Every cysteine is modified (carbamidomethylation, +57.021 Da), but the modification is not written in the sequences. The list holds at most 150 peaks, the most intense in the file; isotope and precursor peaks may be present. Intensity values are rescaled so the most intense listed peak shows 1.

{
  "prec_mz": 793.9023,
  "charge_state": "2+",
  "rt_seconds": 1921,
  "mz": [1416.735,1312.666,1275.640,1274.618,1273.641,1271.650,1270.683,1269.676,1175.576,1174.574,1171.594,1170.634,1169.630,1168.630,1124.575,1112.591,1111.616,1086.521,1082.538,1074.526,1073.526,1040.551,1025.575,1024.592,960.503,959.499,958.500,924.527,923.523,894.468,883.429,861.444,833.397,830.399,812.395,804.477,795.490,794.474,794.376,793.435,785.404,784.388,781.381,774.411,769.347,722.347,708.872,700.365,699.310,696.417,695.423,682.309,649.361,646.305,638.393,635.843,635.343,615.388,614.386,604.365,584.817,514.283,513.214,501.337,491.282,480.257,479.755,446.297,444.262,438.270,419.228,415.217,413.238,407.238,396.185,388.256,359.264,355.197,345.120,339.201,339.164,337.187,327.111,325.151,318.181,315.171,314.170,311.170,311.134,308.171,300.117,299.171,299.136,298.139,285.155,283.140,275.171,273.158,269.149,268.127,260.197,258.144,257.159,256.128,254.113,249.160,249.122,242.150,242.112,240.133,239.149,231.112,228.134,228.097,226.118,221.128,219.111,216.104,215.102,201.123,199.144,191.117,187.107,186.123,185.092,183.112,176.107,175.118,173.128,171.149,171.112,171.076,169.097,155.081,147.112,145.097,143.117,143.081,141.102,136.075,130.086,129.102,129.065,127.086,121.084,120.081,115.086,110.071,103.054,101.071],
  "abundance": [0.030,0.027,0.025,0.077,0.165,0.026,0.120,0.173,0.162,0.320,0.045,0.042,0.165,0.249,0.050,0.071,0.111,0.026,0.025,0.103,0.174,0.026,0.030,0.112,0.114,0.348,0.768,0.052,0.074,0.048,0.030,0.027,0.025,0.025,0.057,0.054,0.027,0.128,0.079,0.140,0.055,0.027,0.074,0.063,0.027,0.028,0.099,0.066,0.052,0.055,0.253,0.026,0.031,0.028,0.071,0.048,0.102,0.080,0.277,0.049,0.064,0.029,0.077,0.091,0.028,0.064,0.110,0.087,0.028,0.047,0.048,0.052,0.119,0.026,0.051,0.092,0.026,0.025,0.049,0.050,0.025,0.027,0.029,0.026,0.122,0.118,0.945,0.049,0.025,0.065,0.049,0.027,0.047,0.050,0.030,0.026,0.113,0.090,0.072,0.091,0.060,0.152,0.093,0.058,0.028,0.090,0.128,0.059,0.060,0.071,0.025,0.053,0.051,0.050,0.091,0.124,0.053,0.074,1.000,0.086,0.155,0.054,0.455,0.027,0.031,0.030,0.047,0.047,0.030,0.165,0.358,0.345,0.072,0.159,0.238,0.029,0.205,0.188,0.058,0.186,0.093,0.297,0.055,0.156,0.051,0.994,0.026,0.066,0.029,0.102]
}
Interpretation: DVVVTDPSCPASVLK
Confidence: 0.90
Elemental formula: C68H115N17O24S
Monoisotopic mass: 1585.8022 Da
Mass error: -7.6 ppm
Matched intensity: 42%
Cleavages seen: 12 of 14
Peaks accounted for: 147.112 y1; 260.197 y2; 359.264 y3; 446.297 y4; 614.386 y6; 774.411 y7; 861.444 y8; 958.500 y9; 479.755 y9^2; 1073.526 y10; 1174.574 y11; 1273.641 y12; 215.102 b2; 314.170 b3; 413.238 b4; 514.283 b5; 129.102 y1-H2O; 130.086 y1-NH3; 187.107 a2; 240.133 int(ASV-H2O); 256.128 int(PAS); 258.144 int(ASV); 300.117 int(DPS); 327.111 int(PSC-H2O); 345.120 int(PSC); 355.197 int(PASV); 415.217 int(VVTD); 513.214 int(PSCPA); 216.104 b2 isotope; 315.171 b3 isotope; 480.257 y9^2 isotope; 615.388 y6 isotope; 959.499 y9 isotope; 960.503 y9 2nd isotope; 1074.526 y10 isotope; 1175.576 y11 isotope

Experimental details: Sample source (organism): Homo sapiens. Experimental condition: run type: fraction series; strain: MHCC97H; material: cells; health: hepatocellular carcinoma; method: Q Exactive, data-dependent LC-MS/MS. Precursor fragmentation: HCD.